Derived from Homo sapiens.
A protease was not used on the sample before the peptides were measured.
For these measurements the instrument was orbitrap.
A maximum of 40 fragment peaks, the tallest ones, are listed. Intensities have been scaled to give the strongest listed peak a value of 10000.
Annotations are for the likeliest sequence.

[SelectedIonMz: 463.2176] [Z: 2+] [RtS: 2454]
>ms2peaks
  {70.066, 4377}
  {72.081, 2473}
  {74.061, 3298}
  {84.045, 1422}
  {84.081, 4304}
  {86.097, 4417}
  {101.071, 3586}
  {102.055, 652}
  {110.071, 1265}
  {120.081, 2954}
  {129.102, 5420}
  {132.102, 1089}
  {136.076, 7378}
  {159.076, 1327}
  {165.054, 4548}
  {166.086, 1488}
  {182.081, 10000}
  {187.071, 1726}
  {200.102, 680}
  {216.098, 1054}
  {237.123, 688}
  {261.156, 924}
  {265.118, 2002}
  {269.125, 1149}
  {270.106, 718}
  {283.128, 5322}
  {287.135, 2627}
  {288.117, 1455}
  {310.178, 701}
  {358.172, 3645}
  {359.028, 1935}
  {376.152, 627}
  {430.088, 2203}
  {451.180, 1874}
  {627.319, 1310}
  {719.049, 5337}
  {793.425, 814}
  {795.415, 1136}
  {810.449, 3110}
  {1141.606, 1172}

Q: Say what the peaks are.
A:
imm. V	72.081
imm. T	74.061
imm. E-H2O	84.045
imm. Q	101.071
imm. E	102.055
imm. Y	136.076
b_2	159.076
y_1	182.081
y_2-H2O	265.118
b_3-H2O	269.125
b_3-NH3	270.106
y_2	283.128
b_3	287.135
internal GET	288.117
b_4	358.172
y_4-H2O	451.180

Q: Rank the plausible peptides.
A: ASQAVGETY (99%)

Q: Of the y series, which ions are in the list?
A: y1 and y2.

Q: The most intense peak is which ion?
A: The ion at m/z 182.081 is y_1, corresponding to the last residue (Y), charge 1+.

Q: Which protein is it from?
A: Sterol regulatory element-binding protein 2 (SREBF2, Q12772), residues 993 to 1001.